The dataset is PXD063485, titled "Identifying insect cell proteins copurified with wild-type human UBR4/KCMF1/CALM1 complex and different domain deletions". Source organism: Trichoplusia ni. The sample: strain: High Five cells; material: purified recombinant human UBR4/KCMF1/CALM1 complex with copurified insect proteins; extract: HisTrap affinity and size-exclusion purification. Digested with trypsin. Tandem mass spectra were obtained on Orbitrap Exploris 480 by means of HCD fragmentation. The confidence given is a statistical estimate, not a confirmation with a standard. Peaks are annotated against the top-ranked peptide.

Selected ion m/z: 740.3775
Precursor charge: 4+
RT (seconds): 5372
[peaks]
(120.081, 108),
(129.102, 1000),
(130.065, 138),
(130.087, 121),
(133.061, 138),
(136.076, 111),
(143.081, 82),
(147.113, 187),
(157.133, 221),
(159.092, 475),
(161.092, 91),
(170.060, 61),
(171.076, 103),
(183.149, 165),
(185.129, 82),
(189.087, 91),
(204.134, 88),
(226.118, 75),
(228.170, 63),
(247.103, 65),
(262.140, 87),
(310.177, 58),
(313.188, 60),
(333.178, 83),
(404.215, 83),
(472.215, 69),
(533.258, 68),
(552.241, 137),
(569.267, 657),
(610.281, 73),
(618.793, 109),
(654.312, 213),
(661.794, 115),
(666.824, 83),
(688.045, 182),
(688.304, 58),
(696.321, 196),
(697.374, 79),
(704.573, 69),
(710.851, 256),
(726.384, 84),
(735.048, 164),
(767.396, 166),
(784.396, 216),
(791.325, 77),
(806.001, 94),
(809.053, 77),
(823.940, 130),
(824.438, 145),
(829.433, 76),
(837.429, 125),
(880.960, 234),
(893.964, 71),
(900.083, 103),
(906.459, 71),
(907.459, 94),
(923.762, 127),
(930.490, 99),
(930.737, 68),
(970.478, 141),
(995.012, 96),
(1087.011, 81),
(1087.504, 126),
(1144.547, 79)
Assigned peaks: 133.061: y1, 136.076: Y immonium, 157.133: a2, 159.092: W immonium, 185.129: b2, 226.118: int PQ, 247.103: y2, 313.188: b3, 472.215: y4, 552.241: y5-NH3, 569.267: y5, 654.312: b12^2, 710.851: b13^2, 767.396: b14^2, 784.396: y7, 823.940: b15^2, 824.438: b15^2 M+1, 880.960: b16^2, 930.490: b17^2, 970.478: y8, 995.012: b18^2
Call: AIQTLNGHGYDHLILNVEWSKPPQNN
Posterior probability: 99%
PTMs: none; Theoretical neutral mass: 2957.4784 Da; Mass error: +0.8 ppm; Bonds covered: 14 of 25; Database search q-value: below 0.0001; Species: Trichoplusia ni; Measured neutral mass: 2957.481 Da; Stretches of unproven order: A1-I2, T4-H12, S20-K21, P23-Q24